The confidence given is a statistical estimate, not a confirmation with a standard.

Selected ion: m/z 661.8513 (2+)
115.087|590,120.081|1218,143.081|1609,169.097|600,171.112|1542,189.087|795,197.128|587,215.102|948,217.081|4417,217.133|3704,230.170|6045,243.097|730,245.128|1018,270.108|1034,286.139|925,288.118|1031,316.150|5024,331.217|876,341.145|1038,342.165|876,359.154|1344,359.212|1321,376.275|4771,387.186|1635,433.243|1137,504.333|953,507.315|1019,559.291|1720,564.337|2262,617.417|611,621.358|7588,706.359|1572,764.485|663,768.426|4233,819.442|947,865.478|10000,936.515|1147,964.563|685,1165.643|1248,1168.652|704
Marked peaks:
- y1 +K(tmt), 376.275
- y2 +M, 507.315
- y3 +G, 564.337
- y4 +G, 621.358
- y5 +F, 768.426
- y6 +P, 865.478
- y6++, 433.243
- y7 +A, 936.515
- b2 +TD, 217.081
- b3 +V, 316.150
- b4 +A, 387.186
- a2, 189.087
- int(AA-CO), 115.087
- int(AA), 143.081
- int(AP), 169.097
- int(VA), 171.112
- int(DV), 215.102
- int(PF-CO), 217.133
- int(PF), 245.128
- int(DVA), 286.139
- imm F, 120.081
- intact tag, 230.170
Possible peptides: {"TDVAAPFGGMK(tmt)": "99%"}
PTMs: a TMT 6/10/11-plex tag on K11
Elemental formula: C56[13C]4H96N13[15N]O17S
Calculated mass: 1321.6903 Da
Precursor mass error: -1.7 ppm
Intensity explained: 78%
Backbone bonds with an ion: 9 of 10
Order not shown by the fragments: T1-D2

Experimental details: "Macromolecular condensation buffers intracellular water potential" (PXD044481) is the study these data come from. The biological source of the sample is Mus musculus. Recorded for this sample: material: primary lung fibroblasts; tmt channels: control, hypoosmotic, hyperosmotic, low temperature, high temperature (duplicates) mixed in one run. The protein sample was treated with trypsin for digestion. MS/MS on Q Exactive, fragmentation by HCD.